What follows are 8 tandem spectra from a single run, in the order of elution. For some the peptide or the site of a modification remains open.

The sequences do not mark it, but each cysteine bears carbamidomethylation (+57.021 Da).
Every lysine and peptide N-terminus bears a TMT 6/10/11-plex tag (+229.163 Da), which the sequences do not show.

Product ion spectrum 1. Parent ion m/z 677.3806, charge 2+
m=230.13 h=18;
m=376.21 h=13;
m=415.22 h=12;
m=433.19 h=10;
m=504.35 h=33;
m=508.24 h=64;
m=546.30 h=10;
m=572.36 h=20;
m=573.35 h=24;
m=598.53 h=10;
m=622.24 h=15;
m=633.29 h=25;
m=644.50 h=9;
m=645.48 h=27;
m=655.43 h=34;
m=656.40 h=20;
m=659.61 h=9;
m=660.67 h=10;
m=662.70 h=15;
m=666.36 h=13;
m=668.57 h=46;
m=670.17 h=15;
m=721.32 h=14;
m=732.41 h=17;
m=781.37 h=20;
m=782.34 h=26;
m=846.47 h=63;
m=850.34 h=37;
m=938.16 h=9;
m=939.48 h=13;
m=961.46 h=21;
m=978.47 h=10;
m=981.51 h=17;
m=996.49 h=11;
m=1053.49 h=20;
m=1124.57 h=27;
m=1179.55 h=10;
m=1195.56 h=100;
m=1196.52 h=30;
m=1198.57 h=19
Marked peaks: 376.21 y1 | 415.22 y2-H2O | 433.19 y2 | 504.35 y3 | 508.24 b2 | 622.24 b3 | 633.29 y4 | 668.57 precursor-H2O^2 | 721.32 b4 | 732.41 y5 | 846.47 y6 | 850.34 b5 | 961.46 y7 | 978.47 b7
ID: YN[+0.9840]NVEAGK, probability 99%

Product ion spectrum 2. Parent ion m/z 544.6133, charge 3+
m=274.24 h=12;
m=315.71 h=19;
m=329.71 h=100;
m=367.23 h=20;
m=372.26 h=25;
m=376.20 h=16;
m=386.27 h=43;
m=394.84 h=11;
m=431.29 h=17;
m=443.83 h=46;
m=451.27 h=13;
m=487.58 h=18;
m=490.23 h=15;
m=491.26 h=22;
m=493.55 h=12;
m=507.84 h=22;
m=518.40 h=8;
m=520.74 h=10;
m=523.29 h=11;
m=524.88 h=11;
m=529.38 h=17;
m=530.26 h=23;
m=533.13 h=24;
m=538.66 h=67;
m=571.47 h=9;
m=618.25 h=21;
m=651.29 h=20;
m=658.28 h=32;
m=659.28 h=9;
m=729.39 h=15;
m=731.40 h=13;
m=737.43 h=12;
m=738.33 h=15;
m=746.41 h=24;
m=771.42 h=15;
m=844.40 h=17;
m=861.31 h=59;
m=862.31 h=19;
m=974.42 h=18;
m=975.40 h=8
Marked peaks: 329.71 b3^2 | 367.23 b1 | 386.27 b4^2 | 431.29 y6^2 | 443.83 b5^2 | 487.58 y7^2 | 490.23 y3 | 507.84 b6^2 | 530.26 b2 | 538.66 precursor-H2O^3 | 618.25 y4 | 658.28 b3 | 659.28 b3+i | 729.39 b9^2 | 746.41 y5 | 771.42 b4 | 861.31 y6 | 862.31 y6+i | 974.42 y7 | 975.40 y7+i
ID: HYQIN[+0.9840]QQWER, probability 98%

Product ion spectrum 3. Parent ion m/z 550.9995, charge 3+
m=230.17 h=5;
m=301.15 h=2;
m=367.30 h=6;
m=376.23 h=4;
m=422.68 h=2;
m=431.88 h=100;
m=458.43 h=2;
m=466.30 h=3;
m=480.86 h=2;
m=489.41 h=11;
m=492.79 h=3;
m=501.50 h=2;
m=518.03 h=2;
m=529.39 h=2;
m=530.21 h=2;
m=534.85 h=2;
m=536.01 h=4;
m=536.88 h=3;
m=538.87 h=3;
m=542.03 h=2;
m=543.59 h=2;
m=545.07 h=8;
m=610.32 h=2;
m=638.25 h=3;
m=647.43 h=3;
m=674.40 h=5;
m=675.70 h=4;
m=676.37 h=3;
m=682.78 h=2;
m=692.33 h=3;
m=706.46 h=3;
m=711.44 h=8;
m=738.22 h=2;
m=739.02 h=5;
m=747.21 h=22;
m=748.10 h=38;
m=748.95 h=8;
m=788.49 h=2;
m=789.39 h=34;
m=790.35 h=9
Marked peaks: 367.30 y2^2 | 376.23 y1 | 431.88 y3^2 | 489.41 y4^2 | 610.32 y6^2 | 638.25 b7^2 | 674.40 b4 | 789.39 b5 | 790.35 b5+i
ID: AMLEN[+0.9840]EKK, probability 98%

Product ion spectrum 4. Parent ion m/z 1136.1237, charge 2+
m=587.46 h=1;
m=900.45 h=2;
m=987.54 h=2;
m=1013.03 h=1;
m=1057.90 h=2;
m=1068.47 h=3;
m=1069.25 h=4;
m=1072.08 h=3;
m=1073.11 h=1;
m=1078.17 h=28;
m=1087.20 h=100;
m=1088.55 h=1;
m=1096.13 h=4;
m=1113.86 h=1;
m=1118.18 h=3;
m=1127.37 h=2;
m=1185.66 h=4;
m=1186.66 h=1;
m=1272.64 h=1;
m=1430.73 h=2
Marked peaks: 900.45 y6 | 1068.47 b6-H2O | 1087.20 precursor-H3PO4^2 | 1185.66 y9 | 1186.66 b8-H3PO4
ID: KSS[+79.9663]TGSPTSPLNAEK, probability 55%; else KS[+79.9663]STGSPTSPLNAEK, probability 40%

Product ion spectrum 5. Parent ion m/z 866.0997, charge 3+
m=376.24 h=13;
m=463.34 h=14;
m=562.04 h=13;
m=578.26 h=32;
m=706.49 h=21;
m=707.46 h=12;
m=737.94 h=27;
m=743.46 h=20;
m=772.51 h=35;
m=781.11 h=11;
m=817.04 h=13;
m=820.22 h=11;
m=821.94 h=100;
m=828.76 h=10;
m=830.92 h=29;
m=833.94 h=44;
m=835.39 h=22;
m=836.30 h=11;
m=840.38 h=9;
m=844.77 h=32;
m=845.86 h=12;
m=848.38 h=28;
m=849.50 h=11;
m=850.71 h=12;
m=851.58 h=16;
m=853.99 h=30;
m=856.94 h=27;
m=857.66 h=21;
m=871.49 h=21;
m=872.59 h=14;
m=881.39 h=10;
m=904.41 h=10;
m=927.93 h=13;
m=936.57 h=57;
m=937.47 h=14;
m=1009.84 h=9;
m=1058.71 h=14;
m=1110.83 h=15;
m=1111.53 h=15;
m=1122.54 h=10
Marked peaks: 376.24 y1 | 463.34 y2 | 562.04 y8^2 | 578.26 y3 | 706.49 y4 | 707.46 y4+i | 737.94 b12^2 | 743.46 b5 | 772.51 b13-H2O^2 | 820.22 y13^2 | 821.94 b14-H2O^2 | 830.92 b14^2 | 835.39 y5 | 836.30 y5+i | 871.49 b6 | 872.59 b6+i | 881.39 b15^2 | 927.93 y15^2 | 936.57 y6 | 937.47 y6+i | 1009.84 b17^2 | 1058.71 b18-H2O^2 | 1122.54 y8
ID: VDN[+0.9840]ALQSGN[+0.9840]SQESVTEQDSK, probability 55%; else VDN[+0.9840]ALQSGNSQ[+0.9840]ESVTEQDSK, probability 20%; else VDN[+0.9840]ALQ[+0.9840]SGNSQESVTEQDSK, probability 10%

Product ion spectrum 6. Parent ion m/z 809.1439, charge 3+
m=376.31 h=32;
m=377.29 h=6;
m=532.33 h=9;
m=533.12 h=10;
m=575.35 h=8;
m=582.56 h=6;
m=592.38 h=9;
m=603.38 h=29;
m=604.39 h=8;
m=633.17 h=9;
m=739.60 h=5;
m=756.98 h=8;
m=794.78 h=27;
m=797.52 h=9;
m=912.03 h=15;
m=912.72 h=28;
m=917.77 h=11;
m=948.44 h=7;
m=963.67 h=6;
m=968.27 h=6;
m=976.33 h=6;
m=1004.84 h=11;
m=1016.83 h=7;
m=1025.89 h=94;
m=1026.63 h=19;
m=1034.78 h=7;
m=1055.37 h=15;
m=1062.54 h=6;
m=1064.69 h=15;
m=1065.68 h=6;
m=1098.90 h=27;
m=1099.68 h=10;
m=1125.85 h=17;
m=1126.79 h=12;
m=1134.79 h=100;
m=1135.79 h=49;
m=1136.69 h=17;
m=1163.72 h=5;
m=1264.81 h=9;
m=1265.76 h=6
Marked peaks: none
ID: unassigned

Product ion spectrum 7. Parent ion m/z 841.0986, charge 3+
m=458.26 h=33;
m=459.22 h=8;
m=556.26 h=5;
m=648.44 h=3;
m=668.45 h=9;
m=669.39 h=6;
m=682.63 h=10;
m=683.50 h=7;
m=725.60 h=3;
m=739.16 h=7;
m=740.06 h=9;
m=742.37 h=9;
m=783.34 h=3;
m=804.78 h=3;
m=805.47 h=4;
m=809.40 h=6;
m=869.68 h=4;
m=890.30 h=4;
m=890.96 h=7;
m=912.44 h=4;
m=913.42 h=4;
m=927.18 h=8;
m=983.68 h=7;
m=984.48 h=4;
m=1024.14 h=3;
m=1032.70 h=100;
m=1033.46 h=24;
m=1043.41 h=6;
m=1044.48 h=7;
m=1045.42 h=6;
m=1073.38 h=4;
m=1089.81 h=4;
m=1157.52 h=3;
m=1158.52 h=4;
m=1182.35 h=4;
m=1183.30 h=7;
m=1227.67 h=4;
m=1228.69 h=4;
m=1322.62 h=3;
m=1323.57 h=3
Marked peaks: 668.45 y3 | 740.06 b11^2 | 783.34 y4 | 805.47 b12^2 | 912.44 y5 | 927.18 b14^2 | 1043.41 y6
ID: VLAVN[+0.9840]QEN[+0.9840]EHLMEDYEK, probability 35%; else VLAVNQ[+0.9840]EN[+0.9840]EHLMEDYEK, probability 20%

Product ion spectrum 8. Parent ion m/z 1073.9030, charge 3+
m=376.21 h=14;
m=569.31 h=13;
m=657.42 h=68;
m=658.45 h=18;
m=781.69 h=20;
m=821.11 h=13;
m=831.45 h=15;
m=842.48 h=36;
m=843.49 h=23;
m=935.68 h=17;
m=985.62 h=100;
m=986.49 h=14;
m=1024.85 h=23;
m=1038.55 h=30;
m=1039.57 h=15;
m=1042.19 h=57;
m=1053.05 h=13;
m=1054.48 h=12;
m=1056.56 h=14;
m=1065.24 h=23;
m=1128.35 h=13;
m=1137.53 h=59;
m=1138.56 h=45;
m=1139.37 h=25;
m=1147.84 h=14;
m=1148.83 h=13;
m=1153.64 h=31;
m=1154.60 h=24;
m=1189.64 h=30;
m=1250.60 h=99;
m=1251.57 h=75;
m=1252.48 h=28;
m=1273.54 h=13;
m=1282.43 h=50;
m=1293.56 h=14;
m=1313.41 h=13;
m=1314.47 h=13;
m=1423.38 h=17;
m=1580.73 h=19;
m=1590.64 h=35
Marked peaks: 376.21 y1 | 569.31 b8^2 | 657.42 y4 | 658.45 y4+i | 821.11 y14^2 | 842.48 y6 | 843.49 y6+i | 985.62 y17^2 | 1024.85 b17-H2O^2 | 1038.55 y8 | 1039.57 y8+i | 1042.19 y18^2 | 1137.53 b8 | 1138.56 b8+i | 1153.64 y9 | 1154.60 y9+i | 1189.64 b20^2 | 1250.60 b9 | 1251.57 b9+i | 1273.54 b22-H2O^2 or b22-NH3^2 | 1282.43 b22^2
ID: TEFTQGMILPTMN[+0.9840]GESVDPVGQPALK, probability 75%

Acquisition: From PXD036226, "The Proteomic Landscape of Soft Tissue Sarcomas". Origin (species): Homo sapiens. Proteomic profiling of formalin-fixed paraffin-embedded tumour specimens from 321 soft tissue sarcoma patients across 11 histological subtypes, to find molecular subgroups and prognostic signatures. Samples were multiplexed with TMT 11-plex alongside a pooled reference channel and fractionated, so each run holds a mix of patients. Recorded for this sample: material: formalin-fixed paraffin-embedded tumour tissue; clinical group: soft tissue sarcoma; mixed: 10 sarcoma patient samples plus pooled reference; fraction: high-pH fraction 05. Cleaved with trypsin. Fragmentation by CID; spectra measured on Orbitrap Fusion Lumos. Fragment tolerance: 0.5 m/z.